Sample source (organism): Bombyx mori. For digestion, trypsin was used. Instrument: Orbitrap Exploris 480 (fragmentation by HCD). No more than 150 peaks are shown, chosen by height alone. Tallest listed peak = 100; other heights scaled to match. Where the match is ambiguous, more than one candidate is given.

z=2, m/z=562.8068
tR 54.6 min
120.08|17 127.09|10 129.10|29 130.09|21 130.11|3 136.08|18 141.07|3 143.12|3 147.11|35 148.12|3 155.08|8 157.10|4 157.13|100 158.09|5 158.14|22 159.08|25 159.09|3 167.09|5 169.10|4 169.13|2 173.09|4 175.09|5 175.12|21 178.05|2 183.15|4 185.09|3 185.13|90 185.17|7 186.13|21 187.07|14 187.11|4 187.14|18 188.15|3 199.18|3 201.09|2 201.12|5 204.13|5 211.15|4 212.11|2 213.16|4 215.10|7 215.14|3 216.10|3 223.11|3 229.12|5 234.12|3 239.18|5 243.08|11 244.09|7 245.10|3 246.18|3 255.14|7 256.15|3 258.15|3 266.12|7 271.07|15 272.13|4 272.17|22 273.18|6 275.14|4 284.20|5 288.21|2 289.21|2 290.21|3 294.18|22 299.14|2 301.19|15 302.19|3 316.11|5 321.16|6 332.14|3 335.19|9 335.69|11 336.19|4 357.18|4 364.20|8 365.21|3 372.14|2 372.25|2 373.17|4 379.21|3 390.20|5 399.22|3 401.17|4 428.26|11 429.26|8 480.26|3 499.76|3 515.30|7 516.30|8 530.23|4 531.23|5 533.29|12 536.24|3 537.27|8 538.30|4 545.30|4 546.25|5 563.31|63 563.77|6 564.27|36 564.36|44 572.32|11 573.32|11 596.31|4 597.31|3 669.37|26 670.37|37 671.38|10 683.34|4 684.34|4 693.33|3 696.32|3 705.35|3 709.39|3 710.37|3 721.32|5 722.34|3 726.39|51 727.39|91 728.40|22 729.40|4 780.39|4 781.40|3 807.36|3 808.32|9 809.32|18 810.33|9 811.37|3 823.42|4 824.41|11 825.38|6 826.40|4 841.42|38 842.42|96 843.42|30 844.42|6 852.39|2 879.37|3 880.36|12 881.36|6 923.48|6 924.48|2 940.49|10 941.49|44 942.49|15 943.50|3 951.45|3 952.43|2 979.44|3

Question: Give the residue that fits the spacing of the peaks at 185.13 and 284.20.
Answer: The residue mass of valine (V) is 99.07, which matches the gap of 99.07.

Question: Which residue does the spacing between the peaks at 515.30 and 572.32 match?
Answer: Gap of 57.02 observed, consistent with residue mass 57.02 for glycine (G).

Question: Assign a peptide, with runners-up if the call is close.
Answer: ALVDGPGSGVPR
Reliability: confident, 99%

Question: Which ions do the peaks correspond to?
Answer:
157.13	a2
185.13	b2
726.39	y8
841.42	y9
669.37	y7
272.17	y2
158.14	a2 iso1
186.13	b2 iso1
175.12	y1
428.26	y4
572.32	y6
940.49	y10
335.19	y7++
255.14	y2-NH3
515.30	y5
273.18	y2 iso1
158.09	y1-NH3
284.20	b3
256.15	y2-NH3 iso1
299.14	internal GPGS